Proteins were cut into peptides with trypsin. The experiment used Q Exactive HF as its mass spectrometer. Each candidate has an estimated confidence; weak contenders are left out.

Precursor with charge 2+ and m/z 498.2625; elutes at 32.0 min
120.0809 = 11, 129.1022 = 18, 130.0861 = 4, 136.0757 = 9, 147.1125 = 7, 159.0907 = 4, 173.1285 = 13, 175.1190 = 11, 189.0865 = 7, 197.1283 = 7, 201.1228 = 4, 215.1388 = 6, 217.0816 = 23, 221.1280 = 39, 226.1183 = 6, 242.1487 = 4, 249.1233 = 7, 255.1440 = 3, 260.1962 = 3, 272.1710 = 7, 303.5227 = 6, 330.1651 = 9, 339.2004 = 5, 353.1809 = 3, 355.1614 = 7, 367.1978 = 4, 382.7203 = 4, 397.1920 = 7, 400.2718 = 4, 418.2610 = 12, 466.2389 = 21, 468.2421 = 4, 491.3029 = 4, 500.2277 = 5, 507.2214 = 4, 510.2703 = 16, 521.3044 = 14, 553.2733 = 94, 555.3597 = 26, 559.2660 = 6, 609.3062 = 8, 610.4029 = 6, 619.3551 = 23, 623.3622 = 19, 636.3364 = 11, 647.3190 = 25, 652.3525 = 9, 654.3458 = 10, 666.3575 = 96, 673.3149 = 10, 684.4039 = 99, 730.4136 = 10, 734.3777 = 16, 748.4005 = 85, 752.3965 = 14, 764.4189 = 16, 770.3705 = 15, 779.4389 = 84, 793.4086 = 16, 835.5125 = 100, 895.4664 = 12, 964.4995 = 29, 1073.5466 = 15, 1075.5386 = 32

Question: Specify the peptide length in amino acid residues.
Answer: Its length is 9 residues.

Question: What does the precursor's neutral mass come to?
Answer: 994.510 Da, found by subtracting 1.00728 from the m/z and multiplying the difference by 2.

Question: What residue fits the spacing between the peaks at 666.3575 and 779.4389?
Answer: The gap is 113.0814, which matches leucine or isoleucine (L/I), residue mass 113.0841.

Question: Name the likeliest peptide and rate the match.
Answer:
1) SELLSSFGR (confident)

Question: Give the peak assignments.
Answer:
666.3575  y6
553.2733  y5
779.4389  y7
217.0816  b2
466.2389  y4
175.1190  y1
120.0809  F immonium
330.1651  b3
189.0865  a2

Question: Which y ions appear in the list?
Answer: y1, y4, y5, y6 and y7.

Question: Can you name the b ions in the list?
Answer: b2 and b3.